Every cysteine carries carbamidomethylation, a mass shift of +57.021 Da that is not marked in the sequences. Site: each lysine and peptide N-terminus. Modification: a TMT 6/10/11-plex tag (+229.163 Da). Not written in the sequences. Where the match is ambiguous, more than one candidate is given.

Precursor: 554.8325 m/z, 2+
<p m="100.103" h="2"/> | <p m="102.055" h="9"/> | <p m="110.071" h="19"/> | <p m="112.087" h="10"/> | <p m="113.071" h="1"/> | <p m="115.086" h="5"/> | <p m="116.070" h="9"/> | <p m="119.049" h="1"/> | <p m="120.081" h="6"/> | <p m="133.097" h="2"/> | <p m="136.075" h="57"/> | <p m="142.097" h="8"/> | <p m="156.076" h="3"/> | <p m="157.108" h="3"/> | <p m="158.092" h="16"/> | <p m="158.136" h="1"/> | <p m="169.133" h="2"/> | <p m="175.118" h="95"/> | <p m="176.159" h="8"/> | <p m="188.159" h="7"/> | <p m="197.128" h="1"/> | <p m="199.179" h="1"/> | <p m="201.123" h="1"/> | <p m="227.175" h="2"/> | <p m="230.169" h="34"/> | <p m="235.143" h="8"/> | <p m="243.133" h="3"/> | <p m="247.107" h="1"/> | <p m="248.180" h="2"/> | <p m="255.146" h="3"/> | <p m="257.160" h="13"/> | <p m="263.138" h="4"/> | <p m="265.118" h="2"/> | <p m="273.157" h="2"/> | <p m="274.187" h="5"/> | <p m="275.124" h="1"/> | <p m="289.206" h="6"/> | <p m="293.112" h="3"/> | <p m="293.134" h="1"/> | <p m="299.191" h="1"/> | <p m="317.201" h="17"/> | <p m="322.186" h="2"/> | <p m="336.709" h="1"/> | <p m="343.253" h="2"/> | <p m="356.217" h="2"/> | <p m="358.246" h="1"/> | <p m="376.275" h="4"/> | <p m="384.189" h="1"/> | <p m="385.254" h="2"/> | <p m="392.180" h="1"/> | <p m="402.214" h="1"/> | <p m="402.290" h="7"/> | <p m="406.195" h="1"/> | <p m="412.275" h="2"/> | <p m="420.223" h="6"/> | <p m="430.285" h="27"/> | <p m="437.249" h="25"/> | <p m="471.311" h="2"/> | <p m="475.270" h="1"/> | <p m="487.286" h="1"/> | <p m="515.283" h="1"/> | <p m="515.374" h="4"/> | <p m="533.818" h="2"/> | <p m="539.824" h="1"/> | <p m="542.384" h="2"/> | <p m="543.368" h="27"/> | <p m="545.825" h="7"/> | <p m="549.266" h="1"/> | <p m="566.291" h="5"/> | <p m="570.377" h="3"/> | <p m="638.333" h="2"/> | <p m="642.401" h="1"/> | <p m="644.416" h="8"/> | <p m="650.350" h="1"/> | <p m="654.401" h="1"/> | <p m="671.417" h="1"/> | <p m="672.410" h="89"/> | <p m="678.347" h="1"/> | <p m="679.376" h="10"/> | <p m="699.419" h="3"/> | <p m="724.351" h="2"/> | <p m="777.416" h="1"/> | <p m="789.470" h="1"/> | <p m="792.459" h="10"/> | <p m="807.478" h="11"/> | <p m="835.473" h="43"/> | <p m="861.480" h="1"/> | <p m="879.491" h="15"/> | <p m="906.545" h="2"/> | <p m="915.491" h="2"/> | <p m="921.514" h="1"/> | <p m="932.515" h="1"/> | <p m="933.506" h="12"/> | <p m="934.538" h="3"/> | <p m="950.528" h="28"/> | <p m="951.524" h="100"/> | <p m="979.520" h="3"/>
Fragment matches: 175.118 [y1] | 274.187 [y2] | 437.249 [y3] | 566.291 [y4] | 679.376 [y5] | 792.459 [y6] | 317.201 [b1] | 430.285 [b2] | 543.368 [b3] | 672.410 [b4] | 835.473 [b5] | 934.538 [b6] | 157.108 [y1-18] | 158.092 [y1-17] | 257.160 [y2-17] | 420.223 [y3-17] | 549.266 [y4-17] | 412.275 [b2-18] | 654.401 [b4-18] | 289.206 [a1] | 402.290 [a2] | 515.374 [a3] | 644.416 [a4] | 807.478 [a5] | 906.545 [a6] | 545.825 [prec-18^2+] | 199.179 [internal LI-28] | 227.175 [internal LI] | 235.143 [internal YV-28] | 243.133 [internal IE] | 263.138 [internal YV] | 265.118 [internal EY-28] | 293.112 [internal EY] | 356.217 [internal LIE] | 392.180 [internal EYV] | 406.195 [internal IEY] | 102.055 [E immonium] | 112.087 [R-17 immonium] | 136.075 [Y immonium] | 230.169 [whole tag]
Ranking:
#1 SLIEYVR	firm
Modifications: only the fixed ones
Calculated mass: 1107.6491 Da
Bonds covered: 6 of 6

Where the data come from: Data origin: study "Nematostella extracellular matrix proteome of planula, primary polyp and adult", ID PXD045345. Source organism: Nematostella vectensis. Sample conditions: material: decellularized mesoglea (extracellular matrix). Digestion protease: trypsin. Instrument = Q Exactive.